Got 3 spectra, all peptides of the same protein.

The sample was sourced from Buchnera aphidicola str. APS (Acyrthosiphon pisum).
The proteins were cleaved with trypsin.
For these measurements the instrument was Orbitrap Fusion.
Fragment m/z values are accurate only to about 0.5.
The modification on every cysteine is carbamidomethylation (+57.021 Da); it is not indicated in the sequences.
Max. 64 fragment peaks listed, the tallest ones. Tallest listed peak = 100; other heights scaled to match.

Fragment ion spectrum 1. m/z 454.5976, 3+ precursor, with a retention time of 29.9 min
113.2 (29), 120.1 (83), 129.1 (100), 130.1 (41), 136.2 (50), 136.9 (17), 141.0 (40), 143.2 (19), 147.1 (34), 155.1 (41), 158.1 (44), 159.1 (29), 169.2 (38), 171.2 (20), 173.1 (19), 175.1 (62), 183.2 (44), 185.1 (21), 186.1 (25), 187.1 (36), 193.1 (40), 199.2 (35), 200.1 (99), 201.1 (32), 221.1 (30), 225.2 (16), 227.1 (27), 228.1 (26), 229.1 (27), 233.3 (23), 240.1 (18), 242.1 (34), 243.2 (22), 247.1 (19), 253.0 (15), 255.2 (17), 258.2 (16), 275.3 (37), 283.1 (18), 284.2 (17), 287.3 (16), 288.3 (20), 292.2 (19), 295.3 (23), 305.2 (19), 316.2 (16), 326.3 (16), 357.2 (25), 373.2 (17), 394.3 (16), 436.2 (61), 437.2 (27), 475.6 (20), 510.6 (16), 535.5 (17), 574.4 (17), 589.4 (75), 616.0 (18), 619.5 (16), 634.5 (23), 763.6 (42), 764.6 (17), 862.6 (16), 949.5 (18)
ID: NINASVEVFIKK (secure, 99%)
Fragment matches:
147.1	y(1)
275.3	y(2)
535.5	y(4)
634.5	y(5)
763.6	y(6)
862.6	y(7)
949.5	y(8)
475.6	y(8)^2
129.1	y(1)-H2O
258.2	y(2)-NH3
200.1	a(2)
120.1	immonium F
764.6	y(6)+i

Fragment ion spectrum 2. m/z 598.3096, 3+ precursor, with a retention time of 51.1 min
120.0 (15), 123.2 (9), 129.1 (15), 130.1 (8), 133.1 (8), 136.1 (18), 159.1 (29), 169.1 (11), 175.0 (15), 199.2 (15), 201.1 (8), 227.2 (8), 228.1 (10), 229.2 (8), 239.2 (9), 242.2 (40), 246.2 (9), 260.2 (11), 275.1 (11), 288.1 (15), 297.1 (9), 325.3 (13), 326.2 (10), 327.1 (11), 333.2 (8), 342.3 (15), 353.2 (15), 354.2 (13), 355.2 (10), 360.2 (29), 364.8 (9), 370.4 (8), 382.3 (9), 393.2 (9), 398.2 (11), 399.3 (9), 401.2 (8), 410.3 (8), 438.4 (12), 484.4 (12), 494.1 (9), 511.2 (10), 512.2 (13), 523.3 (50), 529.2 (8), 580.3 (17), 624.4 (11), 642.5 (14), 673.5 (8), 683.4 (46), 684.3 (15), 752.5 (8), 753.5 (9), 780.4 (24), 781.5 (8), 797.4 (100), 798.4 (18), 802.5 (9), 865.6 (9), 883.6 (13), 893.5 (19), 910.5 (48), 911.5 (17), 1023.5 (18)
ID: AGILQTWLLNCYNAR (secure, 99%)
Fragment matches:
175.0	y(1)
246.2	y(2)
360.2	y(3)
523.3	y(4)
683.4	y(5)
797.4	y(6)
910.5	y(7)
1023.5	y(8)
512.2	y(8)^2
129.1	b(2)
242.2	b(3)
883.6	b(8)
752.5	b(7)-H2O
342.3	y(3)-H2O or y(5)^2
136.1	immonium Y
159.1	immonium W
684.3	y(5)+i
798.4	y(6)+i
911.5	y(7)+i

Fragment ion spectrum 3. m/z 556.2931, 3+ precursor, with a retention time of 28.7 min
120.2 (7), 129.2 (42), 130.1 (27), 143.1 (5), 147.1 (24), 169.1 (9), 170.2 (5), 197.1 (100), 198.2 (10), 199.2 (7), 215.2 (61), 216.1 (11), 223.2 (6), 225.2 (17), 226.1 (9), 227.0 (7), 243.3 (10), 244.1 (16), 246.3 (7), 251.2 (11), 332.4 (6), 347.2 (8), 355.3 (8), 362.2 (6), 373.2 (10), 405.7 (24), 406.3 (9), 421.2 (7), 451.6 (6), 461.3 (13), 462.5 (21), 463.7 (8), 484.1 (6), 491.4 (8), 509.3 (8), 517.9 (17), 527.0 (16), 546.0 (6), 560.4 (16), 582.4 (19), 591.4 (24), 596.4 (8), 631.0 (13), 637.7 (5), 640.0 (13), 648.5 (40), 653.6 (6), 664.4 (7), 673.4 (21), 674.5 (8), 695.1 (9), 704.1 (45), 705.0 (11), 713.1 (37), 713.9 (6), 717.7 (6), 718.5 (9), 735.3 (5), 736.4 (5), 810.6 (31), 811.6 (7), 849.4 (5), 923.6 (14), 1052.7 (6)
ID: EIENEELHLVNTVK (secure, 99%)
Fragment matches:
147.1	y(1)
246.3	y(2)
347.2	y(3)
461.3	y(4)
560.4	y(5)
673.4	y(6)
810.6	y(7)
405.7	y(7)^2
923.6	y(8)
462.5	y(8)^2
1052.7	y(9)
527.0	y(9)^2
591.4	y(10)^2
648.5	y(11)^2
713.1	y(12)^2
243.3	b(2)
129.2	y(1)-H2O
517.9	y(9)-H2O^2
582.4	y(10)-H2O^2
704.1	y(12)-H2O^2
225.2	b(2)-H2O
215.2	a(2)
674.5	y(6)+i
811.6	y(7)+i

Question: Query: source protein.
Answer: Metalloprotease PmbA homolog (pmbA, P57191).

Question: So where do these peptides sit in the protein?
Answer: EIENEELHLVNTVK (6-19), NINASVEVFIKK (27-38), AGILQTWLLNCYNAR (317-331).

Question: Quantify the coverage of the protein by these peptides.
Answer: The protein has 446 residues and they cover 41 of them (9%).